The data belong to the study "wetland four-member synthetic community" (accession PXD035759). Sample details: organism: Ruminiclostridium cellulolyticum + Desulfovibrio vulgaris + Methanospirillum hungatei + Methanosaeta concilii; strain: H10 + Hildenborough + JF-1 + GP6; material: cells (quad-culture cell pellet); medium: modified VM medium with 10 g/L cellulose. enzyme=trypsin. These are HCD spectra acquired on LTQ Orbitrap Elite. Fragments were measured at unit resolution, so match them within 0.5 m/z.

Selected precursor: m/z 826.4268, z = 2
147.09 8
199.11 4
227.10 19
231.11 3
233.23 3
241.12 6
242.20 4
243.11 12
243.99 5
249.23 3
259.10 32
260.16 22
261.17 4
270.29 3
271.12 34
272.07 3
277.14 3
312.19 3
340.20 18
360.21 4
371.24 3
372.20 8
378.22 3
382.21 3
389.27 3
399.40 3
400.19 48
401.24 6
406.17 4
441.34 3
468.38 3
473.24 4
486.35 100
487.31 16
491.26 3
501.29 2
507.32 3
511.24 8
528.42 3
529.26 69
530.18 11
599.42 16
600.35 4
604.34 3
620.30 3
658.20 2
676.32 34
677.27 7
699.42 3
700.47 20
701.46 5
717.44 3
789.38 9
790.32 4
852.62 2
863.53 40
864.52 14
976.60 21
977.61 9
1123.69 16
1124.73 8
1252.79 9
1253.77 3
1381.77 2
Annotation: y1 at 147.09, y3 at 389.27, y4 at 486.35, y5 at 599.42, y6 at 700.47, y7 at 863.53, y8 at 976.60, y9 at 1123.69, y10 at 1252.79, y11 at 1381.77, b2 at 271.12, b3 at 400.19, b4 at 529.26, b5 at 676.32, b6 at 789.38, y3-H2O at 371.24, y4-H2O at 468.38, b3-H2O at 382.21, b4-H2O at 511.24, a4 at 501.29, a2 or y2-NH3 at 243.11, b3 13C at 401.24, y4 13C at 487.31, b4 13C at 530.18, y5 13C at 600.35, b5 13C at 677.27, y6 13C at 701.46, b6 13C at 790.32, y7 13C at 864.52, y8 13C at 977.61, y9 13C at 1124.73, y10 13C at 1253.77
Sequence: [Formyl]-EIEEFLYTLPEIK - 90%
PTMs: formylation on the N-terminus
Calculated monoisotopic mass: 1650.8393 Da
Bonds covered: 10 of 12
Protein: AMP-dependent synthetase and ligase (Ccel_1862, B8I367)
Precursor neutral mass: 1650.839 Da
Order not fixed by the main ion series: E1-I2, E11-I12